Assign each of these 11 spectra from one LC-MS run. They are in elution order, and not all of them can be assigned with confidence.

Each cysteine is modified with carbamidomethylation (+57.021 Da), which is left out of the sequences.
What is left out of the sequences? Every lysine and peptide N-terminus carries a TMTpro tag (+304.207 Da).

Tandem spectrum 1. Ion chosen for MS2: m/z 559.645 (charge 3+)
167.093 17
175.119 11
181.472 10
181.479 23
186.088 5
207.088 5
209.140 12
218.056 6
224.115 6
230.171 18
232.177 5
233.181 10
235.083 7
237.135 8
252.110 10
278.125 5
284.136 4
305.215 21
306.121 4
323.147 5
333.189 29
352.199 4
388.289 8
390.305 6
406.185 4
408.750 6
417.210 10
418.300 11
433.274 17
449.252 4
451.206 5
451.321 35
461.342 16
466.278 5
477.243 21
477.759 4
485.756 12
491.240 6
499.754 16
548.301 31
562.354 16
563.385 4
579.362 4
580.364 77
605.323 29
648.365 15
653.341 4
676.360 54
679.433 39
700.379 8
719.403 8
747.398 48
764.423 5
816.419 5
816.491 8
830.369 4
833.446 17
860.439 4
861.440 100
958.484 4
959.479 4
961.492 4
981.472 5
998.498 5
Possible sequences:
1) QN(deam)GAANHVEK, probability 0.99
Fragment matches: 861.440 = b6, 580.364 = y2, 676.360 = b4, 747.398 = b5, 679.433 = y3, 451.321 = y1, 548.301 = b2, 605.323 = b3, 305.215 = tag ion, 433.274 = b1, 833.446 = a6, 562.354 = y2-H2O, 499.754 = b7^2, 648.365 = a4, 209.140 = int HV-CO, 252.110 = int NH, 816.491 = y4, 237.135 = int HV, 719.403 = a5, 408.750 = y4^2, 224.115 = int NH-CO, 491.240 = b7-NH3^2, 998.498 = b7, 981.472 = b7-NH3, 323.147 = int ANH, 186.088 = int AN

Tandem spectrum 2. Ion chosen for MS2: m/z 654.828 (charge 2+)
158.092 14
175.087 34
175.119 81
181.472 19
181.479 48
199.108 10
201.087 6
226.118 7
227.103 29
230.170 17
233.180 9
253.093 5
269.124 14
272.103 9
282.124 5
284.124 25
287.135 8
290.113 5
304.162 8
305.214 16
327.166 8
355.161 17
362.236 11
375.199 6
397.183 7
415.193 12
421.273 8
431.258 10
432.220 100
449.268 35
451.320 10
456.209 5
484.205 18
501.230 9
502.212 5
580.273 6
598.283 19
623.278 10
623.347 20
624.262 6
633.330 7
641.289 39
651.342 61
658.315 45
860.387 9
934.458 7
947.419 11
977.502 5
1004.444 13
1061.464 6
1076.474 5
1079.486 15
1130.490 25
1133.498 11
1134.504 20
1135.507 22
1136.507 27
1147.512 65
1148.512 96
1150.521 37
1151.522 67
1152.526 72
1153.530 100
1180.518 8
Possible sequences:
1) GSW(ox)PEGAER, probability 0.90
Fragment matches: 432.220 = y4, 175.119 = y1, 651.342 = b3, 658.315 = y6, 641.289 = y6-NH3, 449.268 = b2, 284.124 = int PEG, 623.347 = a3, 484.205 = int PEGAE, 355.161 = int PEGA, 305.214 = tag ion, 158.092 = y1-NH3, 415.193 = y4-NH3, 947.419 = y8, 362.236 = b1, 431.258 = b2-H2O, 860.387 = y7, 304.162 = y2, 287.135 = y2-NH3, 421.273 = a2, 633.330 = b3-H2O, 934.458 = b6, 375.199 = y3

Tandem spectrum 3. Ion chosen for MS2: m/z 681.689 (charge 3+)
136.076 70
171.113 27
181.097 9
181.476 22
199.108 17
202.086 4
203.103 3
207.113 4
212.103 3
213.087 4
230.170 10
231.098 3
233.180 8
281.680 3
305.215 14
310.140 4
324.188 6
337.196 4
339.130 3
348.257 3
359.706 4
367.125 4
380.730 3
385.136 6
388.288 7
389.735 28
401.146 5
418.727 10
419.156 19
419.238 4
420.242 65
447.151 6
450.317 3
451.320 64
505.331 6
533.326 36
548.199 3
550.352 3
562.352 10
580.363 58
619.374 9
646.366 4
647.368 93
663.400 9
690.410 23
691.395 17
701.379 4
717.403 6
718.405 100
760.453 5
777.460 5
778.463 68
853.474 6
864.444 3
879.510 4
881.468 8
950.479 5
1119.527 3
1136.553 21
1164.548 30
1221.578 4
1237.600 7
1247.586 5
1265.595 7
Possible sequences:
1) DINAYN(-nh3)GETPTEK, probability 0.70
Fragment matches: 718.405 = b4, 647.368 = b3, 136.076 = Imm-Y, 778.463 = y4, 420.242 = b1, 451.320 = y1, 580.363 = y2, 533.326 = b2, 1164.548 = b8, 389.735 = y4^2, 171.113 = int TP-CO, 690.410 = a4, 1136.553 = a8, 199.108 = int TP, 305.215 = tag ion, 562.352 = y2-H2O, 619.374 = a3, 181.097 = int TP-H2O, 663.400 = y3-H2O, 881.468 = b5, 1265.595 = b9, 1237.600 = a9, 505.331 = a2, 853.474 = a5, 447.151 = int YN(-nh3)GE, 385.136 = int N(-nh3)GET, 1247.586 = b9-H2O, 760.453 = y4-H2O, 879.510 = y5, 701.379 = b4-NH3, 213.087 = int ET-H2O, 231.098 = int ET, 203.103 = int ET-CO, 281.680 = y2-H2O^2, 864.444 = b5-NH3, 380.730 = y4-H2O^2

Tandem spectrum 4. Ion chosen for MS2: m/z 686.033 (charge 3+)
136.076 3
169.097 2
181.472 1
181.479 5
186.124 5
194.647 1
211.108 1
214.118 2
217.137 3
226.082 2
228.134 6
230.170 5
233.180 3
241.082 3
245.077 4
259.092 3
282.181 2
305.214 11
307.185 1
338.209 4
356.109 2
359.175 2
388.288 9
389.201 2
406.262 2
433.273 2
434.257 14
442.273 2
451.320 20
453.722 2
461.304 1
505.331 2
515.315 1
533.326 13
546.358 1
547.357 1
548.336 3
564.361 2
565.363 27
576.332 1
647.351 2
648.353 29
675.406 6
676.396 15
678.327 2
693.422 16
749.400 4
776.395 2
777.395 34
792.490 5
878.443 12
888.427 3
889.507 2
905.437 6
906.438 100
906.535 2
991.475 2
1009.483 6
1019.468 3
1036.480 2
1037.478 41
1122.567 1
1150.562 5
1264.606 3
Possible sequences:
1) EVDEQ(deam)MLNVQNK, probability 0.99
Fragment matches: 906.438 = b5, 1037.478 = b6, 777.395 = b4, 648.353 = b3, 565.363 = y2, 451.320 = y1, 693.422 = y3, 676.396 = y3-NH3, 434.257 = b1, 533.326 = b2, 878.443 = a5, 305.214 = tag ion, 228.134 = int LN, 1009.483 = a6, 792.490 = y4, 186.124 = int NV-CO, 1150.562 = b7, 749.400 = a4, 245.077 = int DE, 1264.606 = b8, 1019.468 = b6-H2O, 548.336 = y2-NH3, 259.092 = int EQ(deam), 888.427 = b5-H2O, 241.082 = int EQ(deam)-H2O, 906.535 = y5, 406.262 = a1, 214.118 = int NV, 889.507 = y5-NH3, 359.175 = int MLN, 505.331 = a2, 515.315 = b2-H2O, 1122.567 = a7

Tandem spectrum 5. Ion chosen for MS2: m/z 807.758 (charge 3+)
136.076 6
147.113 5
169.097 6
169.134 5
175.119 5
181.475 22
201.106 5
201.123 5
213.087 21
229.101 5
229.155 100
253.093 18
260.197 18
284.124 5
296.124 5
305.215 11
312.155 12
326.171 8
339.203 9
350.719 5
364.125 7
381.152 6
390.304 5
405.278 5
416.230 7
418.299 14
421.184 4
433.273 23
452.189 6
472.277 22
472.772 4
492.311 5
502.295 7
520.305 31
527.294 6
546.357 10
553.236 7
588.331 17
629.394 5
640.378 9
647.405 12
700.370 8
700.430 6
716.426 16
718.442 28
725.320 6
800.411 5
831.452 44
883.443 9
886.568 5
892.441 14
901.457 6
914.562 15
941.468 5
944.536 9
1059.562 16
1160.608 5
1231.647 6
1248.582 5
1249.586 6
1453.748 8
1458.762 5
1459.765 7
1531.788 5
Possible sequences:
1) QSPVDIDTATAQHDPALQPL, probability 0.99
Fragment matches: 229.155 = y2, 831.452 = b5, 520.305 = b2, 433.273 = b1, 213.087 = int DP, 253.093 = int HD, 1059.562 = b7, 716.426 = b4, 892.441 = b14^2, 312.155 = int PVD, 305.215 = tag ion, 339.203 = y3-H2O, 944.536 = b6, 883.443 = b14-H2O^2, 502.295 = b2-H2O, 1231.647 = b9, 452.189 = int AQHD, 169.097 = int PA, 381.152 = int QHD, 405.278 = a1, 1531.788 = b12, 284.124 = int DPA, 1160.608 = b8, 492.311 = a2, 421.184 = int HDPA

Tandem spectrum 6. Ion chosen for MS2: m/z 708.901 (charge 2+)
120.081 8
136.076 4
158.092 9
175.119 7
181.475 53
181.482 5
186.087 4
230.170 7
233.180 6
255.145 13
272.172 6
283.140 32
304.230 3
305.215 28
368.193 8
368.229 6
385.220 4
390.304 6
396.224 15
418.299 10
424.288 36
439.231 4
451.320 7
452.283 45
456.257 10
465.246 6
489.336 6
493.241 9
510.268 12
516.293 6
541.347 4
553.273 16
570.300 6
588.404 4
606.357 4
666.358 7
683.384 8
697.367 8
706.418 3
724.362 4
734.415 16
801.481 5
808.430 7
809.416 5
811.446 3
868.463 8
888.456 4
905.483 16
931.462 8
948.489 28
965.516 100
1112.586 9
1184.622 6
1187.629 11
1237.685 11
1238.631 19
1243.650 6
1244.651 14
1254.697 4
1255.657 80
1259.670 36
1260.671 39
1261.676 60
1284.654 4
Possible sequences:
1) FPGQLNAD(-h2o)LR, probability 0.90
Fragment matches: 965.516 = y9, 452.283 = b1, 424.288 = a1, 283.140 = int PGQ, 305.215 = tag ion, 948.489 = y9-NH3, 734.415 = b4, 553.273 = y5-NH3, 396.224 = int PGQL, 510.268 = int PGQLN, 456.257 = y4, 158.092 = y1-NH3, 868.463 = y8, 683.384 = y6, 120.081 = Imm-F, 368.193 = y3-NH3, 175.119 = y1, 666.358 = y6-NH3, 570.300 = y5, 606.357 = b3, 439.231 = y4-NH3, 385.220 = y3, 706.418 = a4, 811.446 = y7

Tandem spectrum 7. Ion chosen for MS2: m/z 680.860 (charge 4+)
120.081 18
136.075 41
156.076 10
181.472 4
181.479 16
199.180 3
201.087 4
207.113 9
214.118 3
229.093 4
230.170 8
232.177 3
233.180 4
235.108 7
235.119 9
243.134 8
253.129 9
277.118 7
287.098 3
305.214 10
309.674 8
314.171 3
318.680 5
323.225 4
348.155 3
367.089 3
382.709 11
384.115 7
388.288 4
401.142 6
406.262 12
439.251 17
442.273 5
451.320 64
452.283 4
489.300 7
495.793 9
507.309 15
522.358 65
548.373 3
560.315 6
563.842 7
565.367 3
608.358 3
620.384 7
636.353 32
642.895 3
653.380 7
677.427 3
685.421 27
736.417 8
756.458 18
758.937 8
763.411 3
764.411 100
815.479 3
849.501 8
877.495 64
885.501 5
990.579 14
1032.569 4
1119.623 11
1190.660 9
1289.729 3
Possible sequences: unassigned

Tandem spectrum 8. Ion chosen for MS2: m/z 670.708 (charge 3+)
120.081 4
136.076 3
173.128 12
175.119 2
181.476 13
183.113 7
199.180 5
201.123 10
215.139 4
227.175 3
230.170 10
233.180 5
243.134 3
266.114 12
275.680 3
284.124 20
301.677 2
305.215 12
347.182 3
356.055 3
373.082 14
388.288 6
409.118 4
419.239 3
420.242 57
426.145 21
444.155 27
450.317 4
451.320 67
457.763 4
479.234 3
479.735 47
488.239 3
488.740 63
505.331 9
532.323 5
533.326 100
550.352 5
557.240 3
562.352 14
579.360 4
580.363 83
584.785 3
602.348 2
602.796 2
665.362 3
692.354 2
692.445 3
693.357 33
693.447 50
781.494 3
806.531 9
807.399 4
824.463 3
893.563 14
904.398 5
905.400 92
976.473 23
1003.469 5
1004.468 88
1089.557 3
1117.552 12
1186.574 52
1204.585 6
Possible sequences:
1) DICN(-nh3)DVLSLLEK, probability 0.40
Fragment matches: 533.326 = b2, 905.400 = b5, 1004.468 = b6, 580.363 = y2, 451.320 = y1, 420.242 = b1, 1186.574 = b8-H2O, 693.447 = y3, 693.357 = b3, 976.473 = a6, 373.082 = int CN(-nh3)D, 893.563 = y5, 562.352 = y2-H2O, 173.128 = int LS-CO, 1117.552 = b7, 305.215 = tag ion, 201.123 = int LS, 806.531 = y4, 505.331 = a2, 183.113 = int LS-H2O, 1204.585 = b8, 199.180 = int LL-CO, 215.139 = int LE-CO, 1089.557 = a7, 665.362 = a3, 243.134 = int LE, 227.175 = int LL

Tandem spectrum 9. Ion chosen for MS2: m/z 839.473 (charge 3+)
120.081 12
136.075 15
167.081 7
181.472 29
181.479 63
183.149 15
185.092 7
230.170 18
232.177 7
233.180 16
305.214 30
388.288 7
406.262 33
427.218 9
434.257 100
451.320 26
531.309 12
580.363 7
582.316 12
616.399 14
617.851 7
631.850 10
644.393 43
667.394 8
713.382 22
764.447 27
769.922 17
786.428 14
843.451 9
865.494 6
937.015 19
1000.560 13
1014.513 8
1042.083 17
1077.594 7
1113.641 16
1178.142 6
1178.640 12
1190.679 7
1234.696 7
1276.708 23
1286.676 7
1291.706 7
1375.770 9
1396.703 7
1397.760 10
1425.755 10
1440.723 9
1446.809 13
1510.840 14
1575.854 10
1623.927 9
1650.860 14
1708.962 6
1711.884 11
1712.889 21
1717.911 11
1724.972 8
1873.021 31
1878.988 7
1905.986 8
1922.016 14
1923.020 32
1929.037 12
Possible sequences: no peptide assigned

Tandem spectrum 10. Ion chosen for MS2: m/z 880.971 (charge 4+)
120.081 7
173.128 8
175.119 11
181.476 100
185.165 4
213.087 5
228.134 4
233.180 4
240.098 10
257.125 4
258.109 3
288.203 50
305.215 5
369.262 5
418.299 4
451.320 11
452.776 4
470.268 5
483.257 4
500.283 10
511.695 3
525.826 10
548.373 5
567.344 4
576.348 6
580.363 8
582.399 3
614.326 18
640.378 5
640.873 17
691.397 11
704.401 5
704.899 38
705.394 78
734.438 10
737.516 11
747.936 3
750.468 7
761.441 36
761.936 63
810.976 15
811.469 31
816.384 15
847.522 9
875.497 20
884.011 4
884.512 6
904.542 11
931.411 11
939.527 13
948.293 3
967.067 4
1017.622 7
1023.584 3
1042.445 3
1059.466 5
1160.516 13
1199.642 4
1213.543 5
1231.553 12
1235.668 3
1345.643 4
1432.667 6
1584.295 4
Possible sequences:
1) KPSETQELVQ(deam)QVLSLATQDSDNPDLR, probability 0.55
2) KPSETQ(deam)ELVQQVLSLATQDSDNPDLR, probability 0.35
Fragment matches (top candidate): 761.936 = b8^2+i, 288.203 = y2, 704.899 = b7^2, 761.441 = b8^2, 875.497 = b10^2, 614.326 = y5, 810.976 = b9^2, 816.384 = y7, 939.527 = b11^2, 1160.516 = y10, 1231.553 = y11, 931.411 = y8, 175.119 = y1, 737.516 = b1, 500.283 = y4, 525.826 = b4^2, 576.348 = b5^2, 640.378 = b6^2, 369.262 = b1^2, 1059.466 = y9, 305.215 = tag ion, 1213.543 = y11-H2O, 483.257 = y4-NH3, 567.344 = b5-H2O^2, 1042.445 = y9-NH3

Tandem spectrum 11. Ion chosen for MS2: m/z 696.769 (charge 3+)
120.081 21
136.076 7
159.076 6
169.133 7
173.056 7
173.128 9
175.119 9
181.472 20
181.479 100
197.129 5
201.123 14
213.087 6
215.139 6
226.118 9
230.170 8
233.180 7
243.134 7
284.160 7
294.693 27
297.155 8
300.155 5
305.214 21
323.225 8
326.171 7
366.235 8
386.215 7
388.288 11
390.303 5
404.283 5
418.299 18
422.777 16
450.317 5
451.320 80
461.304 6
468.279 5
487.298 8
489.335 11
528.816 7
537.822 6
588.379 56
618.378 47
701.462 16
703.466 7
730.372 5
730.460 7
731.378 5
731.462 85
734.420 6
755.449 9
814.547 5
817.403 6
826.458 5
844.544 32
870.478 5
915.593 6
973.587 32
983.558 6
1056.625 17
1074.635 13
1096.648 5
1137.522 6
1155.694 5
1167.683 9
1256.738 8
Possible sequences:
1) IAELLETVTLIHK, probability 0.99
Fragment matches: 731.462 = b4, 451.320 = y1, 588.379 = y2, 618.378 = b3, 973.587 = b6, 844.544 = b5, 294.693 = y2^2, 305.214 = tag ion, 418.299 = b1, 1056.625 = b7-H2O, 701.462 = y3, 201.123 = int TV, 1074.635 = b7, 489.335 = b2, 173.128 = int TV-CO, 1256.738 = b9-H2O, 243.134 = int EL, 703.466 = a4, 915.593 = y5, 215.139 = int TL, 390.303 = a1, 197.129 = int TL-H2O, 1155.694 = b8-H2O, 814.547 = y4

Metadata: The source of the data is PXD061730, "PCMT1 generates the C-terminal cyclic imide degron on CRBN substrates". The study covers Homo sapiens and Mus musculus. The study tests whether the enzyme PCMT1 forms the C-terminal cyclic imide degron recognised by cereblon (CRBN), and how PCMT1 and CRBN regulate substrates such as GLUL and PPA1. The deposited runs are high-pH fractions of one TMT-multiplexed proteome of hippocampus from wild-type and Crbn knockout mice, with 4 mice per genotype. Sample conditions: run type: fraction series; material: hippocampus; tmt channels: wild type and Crbn knockout mice (4 each); fraction: 14. The peptides come from proteins digested with trypsin. The instrument was Orbitrap Eclipse, and the fragmentation method was HCD.